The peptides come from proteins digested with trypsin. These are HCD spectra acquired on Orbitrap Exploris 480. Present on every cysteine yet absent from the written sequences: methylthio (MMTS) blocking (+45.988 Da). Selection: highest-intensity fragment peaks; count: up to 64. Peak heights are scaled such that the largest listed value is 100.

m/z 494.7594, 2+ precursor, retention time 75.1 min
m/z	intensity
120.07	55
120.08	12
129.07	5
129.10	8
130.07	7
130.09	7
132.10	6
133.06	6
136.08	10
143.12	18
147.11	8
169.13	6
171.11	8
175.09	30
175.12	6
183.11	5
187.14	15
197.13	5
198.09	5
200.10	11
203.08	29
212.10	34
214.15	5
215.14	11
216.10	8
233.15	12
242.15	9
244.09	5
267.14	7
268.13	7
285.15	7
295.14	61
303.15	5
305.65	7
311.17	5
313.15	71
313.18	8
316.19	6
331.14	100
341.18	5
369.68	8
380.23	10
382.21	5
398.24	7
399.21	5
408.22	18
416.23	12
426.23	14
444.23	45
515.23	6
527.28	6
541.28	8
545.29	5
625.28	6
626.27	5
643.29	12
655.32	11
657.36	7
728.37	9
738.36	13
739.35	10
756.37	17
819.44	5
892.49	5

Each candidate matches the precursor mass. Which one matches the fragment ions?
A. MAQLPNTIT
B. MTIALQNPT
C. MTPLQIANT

MAQLPNTIT, option A. b and y ions matched in the spectrum: 9 for A, 1 for B and 1 for C.

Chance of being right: 99%
Peak annotations: 120.07 = y1, 175.09 = a2, 198.09 = NT-H2O internal, 200.10 = AQ internal, 203.08 = b2, 212.10 = PN internal, 214.15 = QL-CO internal, 215.14 = y2-H2O, 216.10 = NT internal, 233.15 = y2, 242.15 = QL internal, 295.14 = PNT-H2O internal, 303.15 = a3, 313.15 = PNT internal, 313.18 = AQL internal, 316.19 = y3-H2O, 331.14 = b3, 416.23 = a4, 426.23 = LPNT internal, 444.23 = b4, 527.28 = y5-H2O, 541.28 = b5, 545.29 = y5, 655.32 = b6, 728.37 = a7, 738.36 = b7-H2O, 739.35 = b7-NH3, 756.37 = b7